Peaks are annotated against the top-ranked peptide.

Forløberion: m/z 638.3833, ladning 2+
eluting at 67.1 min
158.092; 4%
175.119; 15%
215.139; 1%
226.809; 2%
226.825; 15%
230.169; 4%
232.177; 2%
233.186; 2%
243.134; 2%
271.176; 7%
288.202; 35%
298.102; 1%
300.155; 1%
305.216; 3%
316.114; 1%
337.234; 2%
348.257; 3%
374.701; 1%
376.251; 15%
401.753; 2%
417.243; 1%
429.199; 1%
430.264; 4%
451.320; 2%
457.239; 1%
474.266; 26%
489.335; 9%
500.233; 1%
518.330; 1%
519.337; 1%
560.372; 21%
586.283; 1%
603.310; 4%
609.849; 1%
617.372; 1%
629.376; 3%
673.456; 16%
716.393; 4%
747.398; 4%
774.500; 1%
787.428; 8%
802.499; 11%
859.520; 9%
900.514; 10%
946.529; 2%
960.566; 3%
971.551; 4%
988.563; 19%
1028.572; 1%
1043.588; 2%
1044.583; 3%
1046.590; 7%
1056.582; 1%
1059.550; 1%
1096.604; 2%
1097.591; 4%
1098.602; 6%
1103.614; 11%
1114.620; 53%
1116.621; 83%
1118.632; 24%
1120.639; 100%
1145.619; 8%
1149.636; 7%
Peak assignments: 175.119 [y1], 288.202 [y2], 417.243 [y3], 474.266 [y4], 603.310 [y5], 716.393 [y6], 787.428 [y7], 900.514 [y8], 376.251 [b1], 489.335 [b2], 560.372 [b3], 673.456 [b4], 802.499 [b5], 859.520 [b6], 988.563 [b7], 158.092 [y1-NH3], 271.176 [y2-NH3], 457.239 [y4-NH3], 586.283 [y5-NH3], 348.257 [a1], 774.500 [a5], 960.566 [a7], 629.376 [parent-H2O++], 298.102 [internal EGE-H2O], 300.155 [internal LEG], 316.114 [internal EGE], 429.199 [internal LEGE], 305.216 [tag ion]
Interpretation: [TMTpro]-ALALEGELR (prob. 0.99)
Modifications: a TMTpro tag on the N-terminus | Precursor mass error: +0.1 ppm | Backbone bonds with an ion: 8 of 8 | Observed mass: 1274.752 Da | Residues whose order the peaks leave open: none

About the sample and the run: Enzymatic digestion was performed using trypsin. MS/MS acquired on Orbitrap Fusion Lumos.